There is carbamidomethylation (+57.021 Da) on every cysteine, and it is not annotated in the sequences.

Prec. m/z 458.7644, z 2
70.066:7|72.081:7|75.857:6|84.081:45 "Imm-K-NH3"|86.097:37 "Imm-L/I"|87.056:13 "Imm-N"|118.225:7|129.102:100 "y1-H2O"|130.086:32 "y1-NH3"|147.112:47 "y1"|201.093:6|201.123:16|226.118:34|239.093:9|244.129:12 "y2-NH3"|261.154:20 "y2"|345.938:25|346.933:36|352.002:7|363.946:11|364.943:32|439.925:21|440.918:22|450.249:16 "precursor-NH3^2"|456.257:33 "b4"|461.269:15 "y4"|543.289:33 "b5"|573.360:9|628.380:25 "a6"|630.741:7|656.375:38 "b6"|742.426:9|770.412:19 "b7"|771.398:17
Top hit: RLADSLNK - very high
Chemical formula: C38H69N13O13
Monoisotopic mass: 915.5138 Da
Precursor error: +0.5 ppm
Share of listed intensity explained: 63%
Source protein: Serine hydroxymethyltransferase (glyA, A0ABM5M243)
Location: 291-298
Protein's organism: Bacillus atrophaeus
Neutral mass: 915.514 Da
Residues whose order the peaks leave open: R1-D4

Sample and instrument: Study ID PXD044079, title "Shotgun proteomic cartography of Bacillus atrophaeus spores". The sample comes from Bacillus atrophaeus ATCC 9372. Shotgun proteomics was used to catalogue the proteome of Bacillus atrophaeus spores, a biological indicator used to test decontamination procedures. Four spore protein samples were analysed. Sample conditions: strain: ATCC 9372; material: spores; extract: SDS-PAGE single band, trypsin digest. The proteins underwent trypsin digestion. MS instrument: Q Exactive HF.